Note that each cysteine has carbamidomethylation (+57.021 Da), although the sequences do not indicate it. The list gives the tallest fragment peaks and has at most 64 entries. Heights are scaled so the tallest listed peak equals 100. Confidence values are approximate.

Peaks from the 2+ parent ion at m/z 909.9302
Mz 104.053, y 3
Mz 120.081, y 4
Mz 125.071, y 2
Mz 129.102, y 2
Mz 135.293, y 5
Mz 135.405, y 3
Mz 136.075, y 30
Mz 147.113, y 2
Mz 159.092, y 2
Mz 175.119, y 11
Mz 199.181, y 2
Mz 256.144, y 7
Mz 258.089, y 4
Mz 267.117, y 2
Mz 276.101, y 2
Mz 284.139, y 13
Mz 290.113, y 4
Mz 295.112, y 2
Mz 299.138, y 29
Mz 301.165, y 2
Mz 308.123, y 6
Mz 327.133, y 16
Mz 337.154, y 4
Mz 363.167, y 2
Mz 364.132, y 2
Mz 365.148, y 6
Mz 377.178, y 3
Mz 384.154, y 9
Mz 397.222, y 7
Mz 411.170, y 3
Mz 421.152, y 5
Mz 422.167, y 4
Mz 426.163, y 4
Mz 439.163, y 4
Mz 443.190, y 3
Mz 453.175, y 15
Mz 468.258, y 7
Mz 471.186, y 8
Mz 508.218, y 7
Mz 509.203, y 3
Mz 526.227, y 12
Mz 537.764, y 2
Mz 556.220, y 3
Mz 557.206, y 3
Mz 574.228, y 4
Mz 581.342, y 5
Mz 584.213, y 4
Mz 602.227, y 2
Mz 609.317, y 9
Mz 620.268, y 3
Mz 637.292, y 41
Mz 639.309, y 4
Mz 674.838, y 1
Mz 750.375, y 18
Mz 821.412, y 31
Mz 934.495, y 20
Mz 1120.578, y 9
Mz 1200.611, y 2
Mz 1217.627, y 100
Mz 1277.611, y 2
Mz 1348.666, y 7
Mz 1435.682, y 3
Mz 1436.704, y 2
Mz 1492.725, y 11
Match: YYGSMPWLALPYSDR [99%]
Mods: none | Elemental formula: C86H119N19O23S | Theoretical neutral mass: 1817.8447 Da | Error: +0.6 ppm | Cleavages seen: 11 of 14
Labelled peaks: 175.12 = y1+ | 377.18 = y3+ | 637.29 = y5+ | 750.38 = y6+ | 821.41 = y7+ | 934.50 = y8+ | 1120.58 = y9+ | 1217.63 = y10+ | 609.32 = y10++ | 1348.67 = y11+ | 674.84 = y11++ | 1492.73 = y13+ | 327.13 = b2+ | 384.15 = b3+ | 471.19 = b4+ | 602.23 = b5+ | 620.27 = y5-NH3+ | 1200.61 = y10-NH3+ | 453.18 = b4-H2O+ | 584.21 = b5-H2O+ | 299.14 = a2+ | 443.19 = a4+ | 574.23 = a5+ | 256.14 = int(PW-CO) | 258.09 = int(GSM-H2O) | 276.10 = int(GSM) | 284.14 = int(PW) | 290.11 = int(YGS-H2O) | 308.12 = int(YGS) | 397.22 = int(PWL) | 439.16 = int(YGSM) | 468.26 = int(PWLA) | 581.34 = int(PWLAL) | 104.05 = immonium M | 136.08 = immonium Y | 159.09 = immonium W

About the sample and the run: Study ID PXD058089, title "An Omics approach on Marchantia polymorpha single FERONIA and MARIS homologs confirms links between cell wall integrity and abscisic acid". Organism(s): Marchantia polymorpha. The sample: run type: fraction series; material: thallus with rhizoids; pooled conditions: Tak-1, Tak-2, Mpfer-1, Mpmri-1; extract: strong cation exchange fractionation; fraction: SCX fraction 8. Proteins were subjected to digestion with trypsin. Run on Q Exactive Plus, fragmented with HCD.